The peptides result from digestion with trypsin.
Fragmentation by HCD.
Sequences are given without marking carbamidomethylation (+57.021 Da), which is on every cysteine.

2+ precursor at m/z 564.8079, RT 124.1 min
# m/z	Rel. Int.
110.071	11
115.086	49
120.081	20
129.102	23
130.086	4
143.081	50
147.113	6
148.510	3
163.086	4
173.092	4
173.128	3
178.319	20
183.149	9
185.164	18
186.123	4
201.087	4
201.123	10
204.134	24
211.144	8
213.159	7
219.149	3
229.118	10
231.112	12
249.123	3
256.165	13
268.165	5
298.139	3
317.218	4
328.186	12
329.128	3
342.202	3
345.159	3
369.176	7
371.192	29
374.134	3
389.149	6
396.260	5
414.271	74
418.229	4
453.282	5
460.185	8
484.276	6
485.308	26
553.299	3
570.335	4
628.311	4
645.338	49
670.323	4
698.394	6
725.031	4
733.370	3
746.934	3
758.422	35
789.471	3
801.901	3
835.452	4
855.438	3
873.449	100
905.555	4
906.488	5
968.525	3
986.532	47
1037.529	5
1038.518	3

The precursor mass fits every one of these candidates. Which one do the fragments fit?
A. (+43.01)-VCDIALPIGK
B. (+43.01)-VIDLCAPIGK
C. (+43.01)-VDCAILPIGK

B
b and y ions with a match: 6 for A, 13 for B and 6 for C.

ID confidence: 0.85
Assigned peaks: 873.449: y8 | 414.271: y4 | 143.081: b1 | 115.086: a1 | 645.338: y6 | 986.532: y9 | 758.422: y7 | 371.192: b3 | 485.308: y5 | 204.134: y2 | 129.102: y1-18 | 256.165: b2 | 229.118: internal-ID | 201.123: internal-ID-28 | 183.149: internal-PI-28 | 211.144: internal-PI | 460.185: internal-DLCA | 389.149: internal-DLC | 147.113: y1 | 484.276: b4 | 396.260: y4-18 | 268.165: internal-PIG | 130.086: y1-17 | 317.218: y3 | 186.123: y2-18 | 628.311: y6-17 | 329.128: internal-CAP | 342.202: internal-IDL | 345.159: internal-LCA | 855.438: y8-18 | 968.525: y9-18